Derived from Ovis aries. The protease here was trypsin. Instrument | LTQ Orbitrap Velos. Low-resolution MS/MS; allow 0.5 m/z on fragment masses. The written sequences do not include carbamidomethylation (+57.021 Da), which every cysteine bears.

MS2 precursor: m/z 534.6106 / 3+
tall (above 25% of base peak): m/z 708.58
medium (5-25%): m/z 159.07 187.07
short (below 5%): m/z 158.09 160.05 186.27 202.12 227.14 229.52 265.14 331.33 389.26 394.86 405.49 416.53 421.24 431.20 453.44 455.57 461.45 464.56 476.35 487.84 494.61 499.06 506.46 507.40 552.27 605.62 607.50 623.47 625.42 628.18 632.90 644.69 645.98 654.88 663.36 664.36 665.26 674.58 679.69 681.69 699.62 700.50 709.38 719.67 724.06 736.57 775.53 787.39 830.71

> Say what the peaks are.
[(461.45, "y8 2+"), (607.50, "y10 2+ +YE"), (665.26, "y11 2+ +D"), (708.58, "y12 2+ +S"), (187.07, "b2 +SV"), (159.07, "a2")]

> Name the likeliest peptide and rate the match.
SVSDYEGKLSNFKK
Certainty: 99%

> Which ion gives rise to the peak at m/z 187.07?
The peak at m/z 187.07 belongs to b2, i.e. the first 2 residues (SV), charge 1+.

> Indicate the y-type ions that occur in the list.
y8, y10, y11 and y12.

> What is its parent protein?
Protein disulfide-isomerase (JEQ12_002549, A0A835ZYF0), residues 266 to 279; number of other genes with the same peptide: 1.

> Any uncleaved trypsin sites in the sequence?
2, on the C-terminal side of K8 and K13.